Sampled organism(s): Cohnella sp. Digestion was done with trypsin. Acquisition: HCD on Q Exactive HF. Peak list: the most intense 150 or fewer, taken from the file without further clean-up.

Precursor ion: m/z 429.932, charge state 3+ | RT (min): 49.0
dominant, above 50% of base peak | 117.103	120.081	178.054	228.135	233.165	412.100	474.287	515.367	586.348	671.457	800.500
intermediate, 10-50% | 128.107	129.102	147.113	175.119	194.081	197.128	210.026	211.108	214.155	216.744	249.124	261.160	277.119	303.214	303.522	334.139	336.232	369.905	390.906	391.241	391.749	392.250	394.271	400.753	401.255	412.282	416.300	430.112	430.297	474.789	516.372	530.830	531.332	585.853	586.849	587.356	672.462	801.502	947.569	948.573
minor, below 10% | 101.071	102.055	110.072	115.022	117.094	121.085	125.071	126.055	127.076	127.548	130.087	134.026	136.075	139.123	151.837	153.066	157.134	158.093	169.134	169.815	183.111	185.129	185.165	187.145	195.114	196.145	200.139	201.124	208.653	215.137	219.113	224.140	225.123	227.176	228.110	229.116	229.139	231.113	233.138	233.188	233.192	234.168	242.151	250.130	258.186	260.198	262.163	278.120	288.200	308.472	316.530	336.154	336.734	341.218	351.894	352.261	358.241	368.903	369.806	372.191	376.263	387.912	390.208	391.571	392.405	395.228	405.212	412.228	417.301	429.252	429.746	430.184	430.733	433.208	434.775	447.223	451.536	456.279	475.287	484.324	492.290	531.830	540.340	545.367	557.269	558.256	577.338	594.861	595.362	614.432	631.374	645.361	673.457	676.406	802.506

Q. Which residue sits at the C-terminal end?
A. The residue is arginine (R).

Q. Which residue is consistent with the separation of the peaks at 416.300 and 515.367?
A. Spacing 99.067 -> valine (V), residue mass 99.068.

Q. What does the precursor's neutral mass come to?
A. 1286.774 Da, from (m/z − 1.00728) × 3.

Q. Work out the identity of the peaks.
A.
- y1 +R, 175.119
- y2 +K, 303.214
- y3 +I, 416.300
- y3++, 208.653
- y4 +V, 515.367
- y4++, 258.186
- y5 +V, 614.432
- y6 +G, 671.457
- y6++, 336.232
- y7 +E, 800.500
- y7++, 400.753
- y8 +F, 947.569
- y8++, 474.287
- y8+++, 316.530
- y9++ +L, 530.830
- y10++ +Q, 594.861
- b2 +VQ, 228.135
- b3 +L, 341.218
- y1-NH3, 158.093
- y7-H2O++, 391.749
- y10-H2O++, 585.853
- y10-NH3++, 586.348
- b2-NH3, 211.108
- a2, 200.139
- internal QL-CO, 214.155
- internal LF-CO, 233.165
- internal QL, 242.151
- internal FE-CO, 249.124
- internal LF, 261.160
- internal FE, 277.119
- internal FEG, 334.139
- internal FEGV, 433.208
- internal LFEG, 447.223
- immonium Q, 101.071
- immonium E, 102.055
- immonium F, 120.081
- immonium F iso1, 121.085
- b2 iso1, 229.139
- internal LF-CO iso1, 234.168
- internal FE-CO iso1, 250.130
- internal LF iso1, 262.163
- internal FE iso1, 278.120
- y6++ iso1, 336.734
- y7-H2O++ iso1, 392.250
- y7++ iso1, 401.255
- y3 iso1, 417.301
- y8++ iso1, 474.789
- y8++ iso2, 475.287
- y4 iso1, 516.372
- y9++ iso1, 531.332
- y9++ iso2, 531.830
- y10-NH3++ iso1, 586.849
- y10-NH3++ iso2, 587.356
- y10++ iso1, 595.362
- y6 iso1, 672.462
- y7 iso1, 801.502
- y7 iso2, 802.506
- y8 iso1, 948.573

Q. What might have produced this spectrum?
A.
1. VQLFEGVVIKR, probability 99%